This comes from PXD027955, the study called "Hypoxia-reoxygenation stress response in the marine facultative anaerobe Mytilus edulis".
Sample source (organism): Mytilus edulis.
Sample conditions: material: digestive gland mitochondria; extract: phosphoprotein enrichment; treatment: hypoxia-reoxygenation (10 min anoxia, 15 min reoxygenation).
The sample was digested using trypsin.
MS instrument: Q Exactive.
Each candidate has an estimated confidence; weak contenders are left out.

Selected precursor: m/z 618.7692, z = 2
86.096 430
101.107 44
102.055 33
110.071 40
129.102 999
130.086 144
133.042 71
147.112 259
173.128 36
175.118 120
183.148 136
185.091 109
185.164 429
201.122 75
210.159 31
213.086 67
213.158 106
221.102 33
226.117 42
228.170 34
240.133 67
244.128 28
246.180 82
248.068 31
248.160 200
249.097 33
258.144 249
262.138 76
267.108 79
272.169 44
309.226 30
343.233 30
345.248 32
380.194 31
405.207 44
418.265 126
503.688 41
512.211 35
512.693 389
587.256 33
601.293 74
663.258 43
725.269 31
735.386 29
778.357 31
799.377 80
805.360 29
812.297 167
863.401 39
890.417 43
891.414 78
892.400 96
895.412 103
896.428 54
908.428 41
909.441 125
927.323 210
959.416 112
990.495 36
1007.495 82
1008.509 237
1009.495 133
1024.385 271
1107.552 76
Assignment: LVPDSC[+57.0215]C[+57.0215]GSNK
Certainty: very strong
Modified residues: carbamidomethylation on C6 and carbamidomethylation on C7
Elemental formula: C48H81N15O19S2
Calculated mass: 1235.5275 Da
Bond coverage: 6 of 10
Protein: Tetraspanin (MEDL_59649, A0A8S3UZA6)
Taxon: Mytilus edulis
Precursor neutral mass: 1235.524 Da
Order not shown by the fragments: L1-V2, G8-N10
Peaks accounted for: [(86.096, "immonium L/I"), (101.107, "immonium K"), (129.102, "y1-H2O"), (130.086, "y1-NH3"), (133.042, "immonium C(cam)"), (147.112, "y1"), (185.164, "a2"), (213.158, "b2"), (244.128, "y2-NH3"), (405.207, "y4"), (503.688, "y9-H2O²⁺"), (512.693, "y9²⁺"), (725.269, "y6"), (812.297, "y7"), (927.323, "y8"), (1024.385, "y9")]
Probable second peptide in the scan: KVVGC[+57.0215]SC[+57.0215]VVVK, 2+, precursor 617.83. Ions: b2 228.170, y2 246.180, y3 345.248, b8 890.417, y8 908.428, y9 1007.495